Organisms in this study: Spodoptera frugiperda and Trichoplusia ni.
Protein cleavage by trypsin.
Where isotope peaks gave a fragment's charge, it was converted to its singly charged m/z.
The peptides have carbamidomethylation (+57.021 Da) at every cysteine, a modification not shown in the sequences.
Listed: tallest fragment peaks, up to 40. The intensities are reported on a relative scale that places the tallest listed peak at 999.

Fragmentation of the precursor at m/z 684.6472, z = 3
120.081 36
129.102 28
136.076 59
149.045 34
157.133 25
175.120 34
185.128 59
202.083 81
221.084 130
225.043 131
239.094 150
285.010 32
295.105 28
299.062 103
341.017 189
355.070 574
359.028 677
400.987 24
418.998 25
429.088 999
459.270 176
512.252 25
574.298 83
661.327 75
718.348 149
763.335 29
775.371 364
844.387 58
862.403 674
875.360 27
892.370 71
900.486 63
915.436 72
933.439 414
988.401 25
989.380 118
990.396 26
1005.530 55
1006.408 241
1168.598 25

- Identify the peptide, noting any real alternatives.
  LAFDNSDENIASGGSDGNIR
Certainty: confident, 99%
Close rivals: none close

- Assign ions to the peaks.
  120.081 -> immonium F, 157.133 -> a2, 175.120 -> y1, 185.128 -> b2, 202.083 -> int. NS, 459.270 -> y4, 574.298 -> y5, 661.327 -> y6, 718.348 -> y7, 763.335 -> b7, 775.371 -> y8, 844.387 -> y9-H2O, 862.403 -> y9, 892.370 -> b8, 915.436 -> y10-H2O, 933.439 -> y10, 988.401 -> b9-H2O, 989.380 -> b9-NH3, 1006.408 -> b9

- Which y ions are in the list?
  y1, y4, y5, y6, y7, y8, y9 and y10.